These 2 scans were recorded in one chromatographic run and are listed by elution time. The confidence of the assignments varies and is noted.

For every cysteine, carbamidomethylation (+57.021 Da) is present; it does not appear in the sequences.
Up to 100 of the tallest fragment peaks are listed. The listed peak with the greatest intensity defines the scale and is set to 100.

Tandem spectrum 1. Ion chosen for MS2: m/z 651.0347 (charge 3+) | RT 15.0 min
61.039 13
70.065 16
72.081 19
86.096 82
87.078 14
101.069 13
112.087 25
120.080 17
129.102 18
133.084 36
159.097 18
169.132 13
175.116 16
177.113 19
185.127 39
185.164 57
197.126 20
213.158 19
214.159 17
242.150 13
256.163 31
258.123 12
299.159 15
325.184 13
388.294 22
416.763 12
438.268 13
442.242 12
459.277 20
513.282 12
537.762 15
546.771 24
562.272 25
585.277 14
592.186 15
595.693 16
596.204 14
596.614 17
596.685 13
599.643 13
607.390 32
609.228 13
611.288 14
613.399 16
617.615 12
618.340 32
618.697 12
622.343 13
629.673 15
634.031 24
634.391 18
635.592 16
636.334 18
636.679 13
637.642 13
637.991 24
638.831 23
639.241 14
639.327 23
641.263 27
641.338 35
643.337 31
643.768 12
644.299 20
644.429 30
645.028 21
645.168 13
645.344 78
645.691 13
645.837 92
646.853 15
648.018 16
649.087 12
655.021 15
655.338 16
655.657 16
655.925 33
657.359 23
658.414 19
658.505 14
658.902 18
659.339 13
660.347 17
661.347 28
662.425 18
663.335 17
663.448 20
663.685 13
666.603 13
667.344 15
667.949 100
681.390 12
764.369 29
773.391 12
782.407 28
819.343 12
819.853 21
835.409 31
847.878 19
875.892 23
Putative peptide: unassigned
Measured neutral mass: 1950.082 Da

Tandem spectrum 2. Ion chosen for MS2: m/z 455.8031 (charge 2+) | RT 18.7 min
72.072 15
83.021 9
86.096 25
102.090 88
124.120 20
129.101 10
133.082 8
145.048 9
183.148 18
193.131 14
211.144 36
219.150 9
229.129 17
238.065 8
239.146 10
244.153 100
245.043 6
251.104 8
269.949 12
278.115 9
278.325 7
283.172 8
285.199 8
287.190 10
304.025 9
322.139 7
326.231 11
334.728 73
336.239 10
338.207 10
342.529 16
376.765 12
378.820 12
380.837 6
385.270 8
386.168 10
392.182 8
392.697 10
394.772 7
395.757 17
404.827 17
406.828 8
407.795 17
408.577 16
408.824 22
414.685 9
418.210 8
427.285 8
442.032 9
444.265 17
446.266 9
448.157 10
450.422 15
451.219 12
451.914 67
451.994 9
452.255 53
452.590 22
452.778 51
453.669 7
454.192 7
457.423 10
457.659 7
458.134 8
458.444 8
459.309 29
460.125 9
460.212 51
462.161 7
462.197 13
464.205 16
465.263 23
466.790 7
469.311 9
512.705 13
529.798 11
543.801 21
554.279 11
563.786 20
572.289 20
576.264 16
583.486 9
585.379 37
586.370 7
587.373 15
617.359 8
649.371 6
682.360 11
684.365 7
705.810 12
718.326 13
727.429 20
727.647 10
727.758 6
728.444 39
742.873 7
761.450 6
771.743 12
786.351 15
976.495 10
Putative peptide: no reliable match
Measured neutral mass: 909.592 Da

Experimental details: The sample was taken from Equus caballus. Proteins were subjected to digestion with trypsin. The technique used to fragment the peptides was CID.